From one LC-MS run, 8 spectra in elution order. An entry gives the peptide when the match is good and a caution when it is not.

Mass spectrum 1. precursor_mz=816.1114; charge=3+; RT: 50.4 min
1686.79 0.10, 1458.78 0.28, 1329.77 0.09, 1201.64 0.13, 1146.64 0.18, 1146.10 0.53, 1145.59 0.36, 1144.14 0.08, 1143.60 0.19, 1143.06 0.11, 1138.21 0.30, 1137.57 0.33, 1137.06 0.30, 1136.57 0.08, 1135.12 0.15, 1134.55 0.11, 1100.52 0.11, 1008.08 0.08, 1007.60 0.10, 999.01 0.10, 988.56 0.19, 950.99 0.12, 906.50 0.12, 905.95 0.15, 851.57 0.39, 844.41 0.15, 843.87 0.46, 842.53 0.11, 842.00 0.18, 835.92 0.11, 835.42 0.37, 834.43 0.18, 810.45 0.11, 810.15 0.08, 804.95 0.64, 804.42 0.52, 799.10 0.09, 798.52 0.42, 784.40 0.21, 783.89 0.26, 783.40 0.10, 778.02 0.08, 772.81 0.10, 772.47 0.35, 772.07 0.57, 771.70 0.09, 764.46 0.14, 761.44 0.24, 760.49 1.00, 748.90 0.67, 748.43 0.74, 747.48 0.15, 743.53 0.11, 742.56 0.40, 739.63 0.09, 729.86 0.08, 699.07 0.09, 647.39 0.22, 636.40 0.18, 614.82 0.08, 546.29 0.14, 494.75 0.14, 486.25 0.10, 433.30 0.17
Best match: [+304.2071]-QITIPSQEQEHSQK[+304.2071]AN 99%
Mods: a TMTpro tag on the N-terminus and a TMTpro tag on K14
Mass error: +0.6 ppm
Observed mass: 2445.312 Da
Matched peaks: b(1) (433.30), y(6)++ (494.75), b(2) (546.29), y(3) (636.40), b(3) (647.39), b(10)++ (729.86), y(4)-NH3 (747.48), b(14)+++ (748.43), b(4) (760.49), b(4) 13C (761.44), y(4) (764.46), b(15)+++ (772.07), b(11)++ (798.52), precursor-H2O+++ (810.45), y(5)-NH3 (834.43), b(12)++ (842.00), y(12)++ (843.87), y(5) (851.57), b(13)++ (905.95), y(14)++ (950.99), y(6) (988.56), y(15)++ (1007.60), y(7)-NH3 (1100.52), b(8) (1201.64), b(9) (1329.77), b(10) (1458.78), y(12) (1686.79)

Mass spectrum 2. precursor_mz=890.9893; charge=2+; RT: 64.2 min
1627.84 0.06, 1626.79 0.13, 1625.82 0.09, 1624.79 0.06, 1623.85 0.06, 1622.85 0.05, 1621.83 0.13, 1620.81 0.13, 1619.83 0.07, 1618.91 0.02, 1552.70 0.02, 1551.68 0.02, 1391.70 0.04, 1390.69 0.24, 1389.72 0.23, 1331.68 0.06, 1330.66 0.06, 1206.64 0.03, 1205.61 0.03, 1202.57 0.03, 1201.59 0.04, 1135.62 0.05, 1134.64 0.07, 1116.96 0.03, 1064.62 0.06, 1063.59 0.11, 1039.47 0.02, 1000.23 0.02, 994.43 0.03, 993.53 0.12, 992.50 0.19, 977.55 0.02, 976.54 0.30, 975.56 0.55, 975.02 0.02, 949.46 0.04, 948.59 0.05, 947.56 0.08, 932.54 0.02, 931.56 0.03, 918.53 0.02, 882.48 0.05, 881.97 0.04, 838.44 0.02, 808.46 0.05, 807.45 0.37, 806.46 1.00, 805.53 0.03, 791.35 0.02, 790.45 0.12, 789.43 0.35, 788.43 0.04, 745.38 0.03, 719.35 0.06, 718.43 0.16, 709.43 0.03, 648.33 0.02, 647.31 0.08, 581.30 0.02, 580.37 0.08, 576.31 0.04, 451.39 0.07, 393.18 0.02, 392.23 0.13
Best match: [+304.2071]-SPSAAAWPEEK[+304.2071] 99%
Mods: a TMTpro tag on the N-terminus and a TMTpro tag on K11
Mass error: -0.7 ppm
Observed mass: 1779.964 Da
Matched peaks: b(1) (392.23), b(1) 13C (393.18), y(1) (451.39), b(3) (576.31), y(2) (580.37), y(2) 13C (581.30), b(4) (647.31), b(4) 13C (648.33), y(3) (709.43), b(5) (718.43), b(5) 13C (719.35), y(4)-H2O (788.43), b(6) (789.43), b(6) 13C (790.45), y(4) (806.46), y(4) 13C (807.45), precursor-H2O++ (881.97), a(7) (947.56), b(7) (975.56), b(7) 13C (976.54), y(5) (992.50), y(5) 13C (993.53), y(6) (1063.59), y(6) 13C (1064.62), y(7) (1134.64), y(7) 13C (1135.62), b(9) (1201.59), b(9) 13C (1202.57), y(8) (1205.61), y(8) 13C (1206.64), b(10) (1330.66), b(10) 13C (1331.68), y(10) (1389.72), y(10) 13C (1390.69)

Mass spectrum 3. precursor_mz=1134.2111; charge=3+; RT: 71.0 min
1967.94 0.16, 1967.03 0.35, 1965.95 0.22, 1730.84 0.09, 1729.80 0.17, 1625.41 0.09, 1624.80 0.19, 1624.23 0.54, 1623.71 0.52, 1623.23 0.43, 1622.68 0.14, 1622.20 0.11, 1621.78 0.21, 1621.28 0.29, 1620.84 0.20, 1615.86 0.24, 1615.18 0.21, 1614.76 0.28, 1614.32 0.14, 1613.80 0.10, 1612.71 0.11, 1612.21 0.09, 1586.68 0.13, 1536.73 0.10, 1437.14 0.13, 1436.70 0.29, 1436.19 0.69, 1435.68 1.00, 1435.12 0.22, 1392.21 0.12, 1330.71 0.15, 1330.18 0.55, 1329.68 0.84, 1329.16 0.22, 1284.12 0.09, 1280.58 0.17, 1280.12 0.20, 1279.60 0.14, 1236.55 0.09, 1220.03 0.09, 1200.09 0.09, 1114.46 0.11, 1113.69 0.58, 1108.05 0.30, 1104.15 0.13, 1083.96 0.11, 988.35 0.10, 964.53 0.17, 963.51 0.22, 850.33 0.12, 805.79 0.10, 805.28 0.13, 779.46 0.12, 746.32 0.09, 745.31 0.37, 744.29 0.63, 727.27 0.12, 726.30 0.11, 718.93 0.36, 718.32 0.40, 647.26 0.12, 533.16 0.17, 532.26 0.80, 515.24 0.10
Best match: [+304.2071]-SNLC[+57.0215]ALC[+57.0215]IGNEQGEDK[+304.2071]C[+57.0215]VPN[+0.9840]NNER 85%; alternatively something unlisted 15%
Mods: a TMTpro tag on the N-terminus, carbamidomethylation on C4, carbamidomethylation on C7, a TMTpro tag on K16, carbamidomethylation on C17 and deamidation on N20
Mass error: +0.4 ppm
Observed mass: 3399.611 Da
Matched peaks: y(4)-NH3 (515.24), y(4) (532.26), y(4) 13C (533.16), y(5) (647.26), y(9)++ (718.32), y(6)-H2O (726.30), y(6)-NH3 (727.27), y(6) (744.29), y(6) 13C (745.31), b(4) (779.46), b(5) (850.33), b(6) (963.51), b(6) 13C (964.53), b(16)++ (1200.09), y(18)++ (1220.03), b(8) (1236.55), b(17)++ (1279.60), b(18)++ (1329.16), b(20)++ (1435.12), y(9) (1435.68), b(11) (1536.73), b(15) (1965.95)

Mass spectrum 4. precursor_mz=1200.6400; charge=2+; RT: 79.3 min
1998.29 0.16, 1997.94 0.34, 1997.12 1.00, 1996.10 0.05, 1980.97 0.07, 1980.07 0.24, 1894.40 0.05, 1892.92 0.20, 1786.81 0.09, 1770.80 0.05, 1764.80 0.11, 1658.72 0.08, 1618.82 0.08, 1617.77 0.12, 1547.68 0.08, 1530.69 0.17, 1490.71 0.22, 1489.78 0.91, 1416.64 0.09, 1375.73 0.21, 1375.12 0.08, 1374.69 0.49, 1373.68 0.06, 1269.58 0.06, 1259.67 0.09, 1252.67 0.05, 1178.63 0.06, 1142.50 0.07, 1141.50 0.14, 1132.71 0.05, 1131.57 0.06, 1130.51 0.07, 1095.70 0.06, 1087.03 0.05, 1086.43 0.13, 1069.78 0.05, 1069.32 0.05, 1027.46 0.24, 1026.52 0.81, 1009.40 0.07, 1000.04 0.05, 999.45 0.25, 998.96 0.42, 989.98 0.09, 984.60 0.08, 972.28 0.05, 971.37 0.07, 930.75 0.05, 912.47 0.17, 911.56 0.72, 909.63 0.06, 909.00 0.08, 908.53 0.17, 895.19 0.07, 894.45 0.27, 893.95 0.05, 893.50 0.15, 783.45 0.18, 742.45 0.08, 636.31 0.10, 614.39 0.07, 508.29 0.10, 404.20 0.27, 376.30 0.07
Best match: [+304.2071]-VPLQQNFQDN[+0.9840]QFQGK[+304.2071] 98%
Mods: a TMTpro tag on the N-terminus, deamidation on N10 and a TMTpro tag on K15
Mass error: -3.2 ppm
Observed mass: 2399.265 Da
Matched peaks: a(1) (376.30), b(1) (404.20), y(2) (508.29), b(3) (614.39), y(3) (636.31), b(4) (742.45), y(4) (783.45), y(5)-H2O (893.50), y(12)++ (893.95), y(5)-NH3 (894.45), y(5) (911.56), y(5) 13C (912.47), b(6) (984.60), y(14)-H2O++ (989.98), y(14)++ (998.96), y(6)-NH3 (1009.40), y(6) (1026.52), y(6) 13C (1027.46), b(7) (1131.57), b(7) 13C (1132.71), y(7) (1141.50), y(7) 13C (1142.50), y(8)-NH3 (1252.67), b(8) (1259.67), y(8) (1269.58), b(9) (1374.69), y(9) (1416.64), b(10) (1489.78), b(10) 13C (1490.71), y(10) (1530.69), b(11) (1617.77), b(11) 13C (1618.82), y(11) (1658.72), b(12) (1764.80), y(12) (1786.81), b(13) (1892.92), y(14) (1997.12), y(14) 13C (1997.94)

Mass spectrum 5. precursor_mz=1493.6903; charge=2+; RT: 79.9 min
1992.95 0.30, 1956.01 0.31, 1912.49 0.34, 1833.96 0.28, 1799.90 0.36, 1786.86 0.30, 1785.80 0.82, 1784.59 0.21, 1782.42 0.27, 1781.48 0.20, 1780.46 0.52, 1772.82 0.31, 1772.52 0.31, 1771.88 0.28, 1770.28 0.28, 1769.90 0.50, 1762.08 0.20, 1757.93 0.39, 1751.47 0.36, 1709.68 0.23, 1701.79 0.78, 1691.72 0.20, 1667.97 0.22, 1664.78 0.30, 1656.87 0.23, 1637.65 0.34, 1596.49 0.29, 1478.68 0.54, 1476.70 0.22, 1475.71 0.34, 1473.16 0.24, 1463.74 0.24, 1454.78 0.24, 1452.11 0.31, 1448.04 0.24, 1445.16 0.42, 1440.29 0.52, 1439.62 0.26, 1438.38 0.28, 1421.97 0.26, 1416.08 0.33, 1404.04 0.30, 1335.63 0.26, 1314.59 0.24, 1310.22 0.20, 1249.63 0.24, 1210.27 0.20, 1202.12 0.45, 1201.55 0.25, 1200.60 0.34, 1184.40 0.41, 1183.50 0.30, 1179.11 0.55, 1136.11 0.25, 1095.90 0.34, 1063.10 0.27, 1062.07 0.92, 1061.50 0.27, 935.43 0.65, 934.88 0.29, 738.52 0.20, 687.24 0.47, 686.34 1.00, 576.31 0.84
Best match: [+304.2071]-RDPC[+57.0215]GC[+57.0215]YSVSSVLPGC[+57.0215]AEPWNNR with an M+1 precursor 60%; alternatively something unlisted 40%
Observed mass: 2985.366 Da (M+1 peak)
Matched peaks: b(2) (576.31), y(5) (686.34), y(5) 13C (687.24), y(10) (1200.60), y(10) 13C (1201.55), y(16) (1772.82), b(13) (1785.80), b(13) 13C (1786.86)

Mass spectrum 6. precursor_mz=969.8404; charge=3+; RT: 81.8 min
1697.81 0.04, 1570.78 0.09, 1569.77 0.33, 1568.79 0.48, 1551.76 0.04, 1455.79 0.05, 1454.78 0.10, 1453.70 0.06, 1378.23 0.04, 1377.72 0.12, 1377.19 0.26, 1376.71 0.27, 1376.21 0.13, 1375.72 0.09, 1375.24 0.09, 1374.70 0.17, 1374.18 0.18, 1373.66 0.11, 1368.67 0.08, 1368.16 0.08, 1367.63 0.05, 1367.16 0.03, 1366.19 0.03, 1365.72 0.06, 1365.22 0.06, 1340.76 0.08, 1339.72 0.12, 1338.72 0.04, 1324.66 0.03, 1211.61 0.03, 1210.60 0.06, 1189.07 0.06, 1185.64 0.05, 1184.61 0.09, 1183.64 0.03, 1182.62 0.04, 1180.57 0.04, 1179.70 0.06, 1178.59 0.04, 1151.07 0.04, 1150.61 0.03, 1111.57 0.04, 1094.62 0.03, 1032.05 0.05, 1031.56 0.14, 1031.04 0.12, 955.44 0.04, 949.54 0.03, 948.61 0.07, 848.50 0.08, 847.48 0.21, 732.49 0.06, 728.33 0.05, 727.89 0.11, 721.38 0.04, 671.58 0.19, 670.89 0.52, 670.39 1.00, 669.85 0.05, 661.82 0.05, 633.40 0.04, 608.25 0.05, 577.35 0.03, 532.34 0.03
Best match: [+304.2071]-NLTVDTYVNEN[+0.9840]GEK[+304.2071]ITNMSR 99%
Mods: a TMTpro tag on the N-terminus, deamidation on N11 and a TMTpro tag on K14
Mass error: +1.8 ppm
Observed mass: 2906.499 Da
Matched peaks: b(2) (532.34), y(7)++ (577.35), y(5) (608.25), b(3) (633.40), y(9)++ (670.39), y(6) (721.38), b(4) (732.49), b(5) (847.48), b(5) 13C (848.50), b(6) (948.61), b(6) 13C (949.54), y(15)++ (1031.04), b(7) (1111.57), b(15)++ (1150.61), b(8) (1210.60), b(8) 13C (1211.61), b(9) (1324.66), y(9) (1339.72), y(9) 13C (1340.76), b(19)++ (1367.16), b(10) (1453.70), y(10) (1454.78), y(10) 13C (1455.79), b(11)-NH3 (1551.76), b(11) (1568.79), b(11) 13C (1569.77), y(12) (1697.81)

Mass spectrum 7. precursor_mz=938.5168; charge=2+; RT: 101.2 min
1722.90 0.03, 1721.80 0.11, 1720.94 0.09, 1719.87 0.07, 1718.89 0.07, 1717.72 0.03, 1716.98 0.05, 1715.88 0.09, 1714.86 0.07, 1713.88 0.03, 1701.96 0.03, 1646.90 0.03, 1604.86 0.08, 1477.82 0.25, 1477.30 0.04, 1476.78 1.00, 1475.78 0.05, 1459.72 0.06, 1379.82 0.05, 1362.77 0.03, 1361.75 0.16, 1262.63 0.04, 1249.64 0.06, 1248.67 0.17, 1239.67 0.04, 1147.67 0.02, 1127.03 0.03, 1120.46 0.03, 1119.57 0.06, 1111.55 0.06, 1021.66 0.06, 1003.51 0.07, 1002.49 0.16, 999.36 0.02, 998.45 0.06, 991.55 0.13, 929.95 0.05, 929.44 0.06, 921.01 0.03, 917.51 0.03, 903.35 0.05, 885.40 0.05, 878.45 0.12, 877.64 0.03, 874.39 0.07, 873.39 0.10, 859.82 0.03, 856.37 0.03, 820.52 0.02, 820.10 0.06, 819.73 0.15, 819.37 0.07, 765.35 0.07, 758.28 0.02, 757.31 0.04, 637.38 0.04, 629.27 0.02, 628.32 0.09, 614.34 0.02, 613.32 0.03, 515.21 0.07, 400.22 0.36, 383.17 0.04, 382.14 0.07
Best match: [+304.2071]-GFQQLLQELN[+0.9840]QPR 99%
Mods: a TMTpro tag on the N-terminus and deamidation on N10
Mass error: +0.8 ppm
Observed mass: 1875.019 Da
Matched peaks: y(3)-H2O (382.14), y(3) (400.22), y(4) (515.21), y(5) (628.32), y(5) 13C (629.27), b(3) (637.38), y(6) (757.31), y(6) 13C (758.28), b(4) (765.35), b(5) (878.45), y(7) (885.40), b(6) (991.55), y(8) (998.45), y(8) 13C (999.36), y(9) (1111.55), b(7) (1119.57), b(7) 13C (1120.46), y(10) (1239.67), b(8) (1248.67), b(8) 13C (1249.64), b(9) (1361.75), b(9) 13C (1362.77), b(10)-NH3 (1459.72), b(10) (1476.78), b(11) (1604.86), b(12) (1701.96)

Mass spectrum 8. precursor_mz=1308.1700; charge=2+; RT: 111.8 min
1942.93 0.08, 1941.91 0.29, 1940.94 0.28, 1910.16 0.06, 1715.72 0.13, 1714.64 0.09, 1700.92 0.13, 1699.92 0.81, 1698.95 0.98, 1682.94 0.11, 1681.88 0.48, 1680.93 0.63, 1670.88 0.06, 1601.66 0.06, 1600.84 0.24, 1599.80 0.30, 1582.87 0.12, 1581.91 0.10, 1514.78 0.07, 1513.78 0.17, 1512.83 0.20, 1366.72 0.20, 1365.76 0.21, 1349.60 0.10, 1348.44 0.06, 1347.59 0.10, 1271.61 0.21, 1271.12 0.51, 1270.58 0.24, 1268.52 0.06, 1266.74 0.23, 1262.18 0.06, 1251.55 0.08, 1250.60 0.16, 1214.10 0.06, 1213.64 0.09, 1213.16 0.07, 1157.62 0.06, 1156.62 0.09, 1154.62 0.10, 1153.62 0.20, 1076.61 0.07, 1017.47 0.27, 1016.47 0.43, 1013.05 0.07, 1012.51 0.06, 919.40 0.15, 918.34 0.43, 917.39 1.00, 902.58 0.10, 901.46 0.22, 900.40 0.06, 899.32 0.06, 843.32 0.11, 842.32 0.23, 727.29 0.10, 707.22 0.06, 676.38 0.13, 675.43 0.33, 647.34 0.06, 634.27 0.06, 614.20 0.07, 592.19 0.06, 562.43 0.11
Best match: [+304.2071]-SLGLPEN[+0.9840]HIVFSVPIDQC[+57.0215]IDG 80%; alternatively something unlisted 20%
Observed mass: 2614.325 Da
Matched peaks: b(3) (562.43), y(5) (592.19), a(4) (647.34), b(4) (675.43), b(4) 13C (676.38), y(6) (707.22), y(8)-H2O (899.32), y(8)-NH3 (900.40), b(6) (901.46), b(6) 13C (902.58), y(8) (917.39), y(8) 13C (918.34), b(16)++ (1012.51), y(9) (1016.47), y(9) 13C (1017.47), b(17)++ (1076.61), b(8) (1153.62), b(8) 13C (1154.62), b(18)++ (1156.62), b(19)++ (1213.16), y(11) (1250.60), y(11) 13C (1251.55), b(9) (1266.74), b(20)++ (1271.12), y(12) (1349.60), b(10) (1365.76), b(10) 13C (1366.72), b(11) (1512.83), b(11) 13C (1513.78), b(12)-H2O (1581.91), b(12)-NH3 (1582.87), y(14) (1599.80), y(14) 13C (1600.84), a(13) (1670.88), b(13)-H2O (1680.93), b(13)-H2O 13C (1681.88), b(13) (1698.95), b(13) 13C (1699.92), y(17) (1940.94), y(17) 13C (1941.91)

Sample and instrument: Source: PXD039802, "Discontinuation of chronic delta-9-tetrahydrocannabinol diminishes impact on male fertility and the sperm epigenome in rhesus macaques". The sample is from Macaca mulatta. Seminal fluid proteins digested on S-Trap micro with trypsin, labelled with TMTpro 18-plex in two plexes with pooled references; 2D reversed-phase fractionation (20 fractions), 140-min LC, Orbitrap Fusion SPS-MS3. Recorded for this sample: run type: fraction series; material: seminal fluid; mixed conditions: pre-THC, moderate THC, heavy THC and post-discontinuation samples plus pooled reference. The proteins were cleaved with trypsin. Instrument | Orbitrap Fusion. Low-resolution MS/MS; allow 0.5 m/z on fragment masses.